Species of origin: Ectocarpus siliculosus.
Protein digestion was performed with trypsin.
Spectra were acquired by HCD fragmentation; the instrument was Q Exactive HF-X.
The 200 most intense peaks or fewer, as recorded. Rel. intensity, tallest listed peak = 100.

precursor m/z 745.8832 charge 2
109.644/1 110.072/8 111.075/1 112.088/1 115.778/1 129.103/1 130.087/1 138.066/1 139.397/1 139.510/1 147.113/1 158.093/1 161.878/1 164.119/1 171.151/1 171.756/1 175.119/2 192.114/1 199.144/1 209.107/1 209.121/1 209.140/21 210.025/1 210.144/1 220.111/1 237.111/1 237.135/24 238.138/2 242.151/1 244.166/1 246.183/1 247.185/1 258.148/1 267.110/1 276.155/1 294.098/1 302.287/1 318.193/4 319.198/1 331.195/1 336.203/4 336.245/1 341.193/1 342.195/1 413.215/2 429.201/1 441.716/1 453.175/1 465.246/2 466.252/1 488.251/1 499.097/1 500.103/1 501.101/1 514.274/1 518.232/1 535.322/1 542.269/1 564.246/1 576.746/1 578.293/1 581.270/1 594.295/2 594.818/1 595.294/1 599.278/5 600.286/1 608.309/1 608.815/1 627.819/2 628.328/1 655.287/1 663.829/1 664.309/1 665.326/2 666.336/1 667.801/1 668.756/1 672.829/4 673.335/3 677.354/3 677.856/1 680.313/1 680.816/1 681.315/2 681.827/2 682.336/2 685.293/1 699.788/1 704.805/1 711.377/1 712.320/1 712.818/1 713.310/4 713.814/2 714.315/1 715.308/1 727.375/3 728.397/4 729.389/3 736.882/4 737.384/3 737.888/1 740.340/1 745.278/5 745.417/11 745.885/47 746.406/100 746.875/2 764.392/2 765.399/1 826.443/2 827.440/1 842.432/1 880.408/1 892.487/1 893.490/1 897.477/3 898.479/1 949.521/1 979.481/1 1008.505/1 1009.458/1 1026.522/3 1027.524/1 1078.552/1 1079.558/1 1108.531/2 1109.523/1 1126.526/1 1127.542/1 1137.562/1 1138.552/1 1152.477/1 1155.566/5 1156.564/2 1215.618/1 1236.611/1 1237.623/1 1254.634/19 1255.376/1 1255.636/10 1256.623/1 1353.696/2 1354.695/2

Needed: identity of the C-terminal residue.
K (lysine).

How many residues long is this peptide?
Residues: 13.

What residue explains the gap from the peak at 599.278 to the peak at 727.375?
A gap of 128.097 fits lysine (K), residue mass 128.095.

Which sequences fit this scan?
HVVEEAVKGEHEK (confidence 0.99)

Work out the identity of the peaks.
110.072	immonium H
111.075	immonium H M+1
129.103	y1-H2O
130.087	y1-NH3
147.113	y1
171.151	int. VV-CO
199.144	int. VV
209.140	a2
210.144	a2 M+1
237.135	b2
238.138	b2 M+1
258.148	y2-H2O
267.110	int. EH
276.155	y2
318.193	b3-H2O
319.198	b3-H2O M+1
336.203	b3
413.215	y3
429.201	int. VEEA
453.175	int. GEHE
465.246	b4
466.252	b4 M+1
578.293	y10++
581.270	y5-H2O
594.295	b5
595.294	b5 M+1
599.278	y5
600.286	y5 M+1
608.309	b11++
608.815	b11++ M+1
627.819	y11++
663.829	b12-H2O++
665.326	b6
672.829	b12++
673.335	b12++ M+1
677.354	y12++
677.856	y12++ M+1
727.375	y6
736.882	precursor-H2O++
737.384	precursor-H2O++ M+1
737.888	precursor-H2O++ M+2
745.885	precursor++
764.392	b7
765.399	b7 M+1
826.443	y7
827.440	y7 M+1
892.487	b8
893.490	b8 M+1
897.477	y8
898.479	y8 M+1
949.521	b9
1008.505	y9-H2O
1026.522	y9
1027.524	y9 M+1
1078.552	b10
1079.558	b10 M+1
1137.562	y10-H2O
1155.566	y10
1156.564	y10 M+1
1215.618	b11
1236.611	y11-H2O
1237.623	y11-H2O M+1
1254.634	y11
1255.636	y11 M+1
1353.696	y12
1354.695	y12 M+1

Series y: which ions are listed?
y1, y2, y3, y5, y6, y7, y8, y9, y10, y11 and y12.